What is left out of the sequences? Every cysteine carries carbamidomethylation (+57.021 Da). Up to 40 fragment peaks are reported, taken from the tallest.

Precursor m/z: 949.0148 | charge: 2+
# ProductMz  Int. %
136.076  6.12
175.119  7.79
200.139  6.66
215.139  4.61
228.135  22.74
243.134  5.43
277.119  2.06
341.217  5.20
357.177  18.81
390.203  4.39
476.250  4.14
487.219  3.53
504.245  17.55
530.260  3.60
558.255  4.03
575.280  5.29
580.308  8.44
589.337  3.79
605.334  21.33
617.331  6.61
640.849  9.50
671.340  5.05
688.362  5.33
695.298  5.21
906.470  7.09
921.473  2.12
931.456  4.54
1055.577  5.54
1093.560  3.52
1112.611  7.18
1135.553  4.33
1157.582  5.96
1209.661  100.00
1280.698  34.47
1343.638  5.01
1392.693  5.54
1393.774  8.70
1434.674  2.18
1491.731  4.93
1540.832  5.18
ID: NLEFIAPGPEQSALALAR, probability 90%
Elemental formula: C85H137N23O26
Calculated mass: 1896.0105 Da
Matched intensity: 79%
Backbone bonds with an ion: 8 of 17
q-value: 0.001
From protein: histidine kinase (F7D13_12310, A0ABX6EJ70)
Explained peaks: 1209.661 = y12; 1280.698 = y13; 228.135 = b2; 605.334 = y12^2; 357.177 = b3; 504.245 = b4; 640.849 = y13^2; 1393.774 = y14; 175.119 = y1; 1112.611 = y11; 200.139 = a2; 617.331 = b5; 1055.577 = y10; 243.134 = int(LE); 688.362 = b6; 1540.832 = y15; 671.340 = b6-NH3; 215.139 = int(LE-CO); 390.203 = int(LEF); 476.250 = a4; 589.337 = a5; 487.219 = b4-NH3; 921.473 = b9-H2O; 277.119 = int(EF)

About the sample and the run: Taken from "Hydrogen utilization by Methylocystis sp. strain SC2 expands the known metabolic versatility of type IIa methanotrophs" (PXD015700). The sample analysed here came from Methylocystis hydrogenophila. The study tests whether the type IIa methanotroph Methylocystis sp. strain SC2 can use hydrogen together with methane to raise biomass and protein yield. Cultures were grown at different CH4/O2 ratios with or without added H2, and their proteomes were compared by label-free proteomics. Sample details: strain: SC2; material: cells. Cleaved with trypsin. Which instrument? Q Exactive.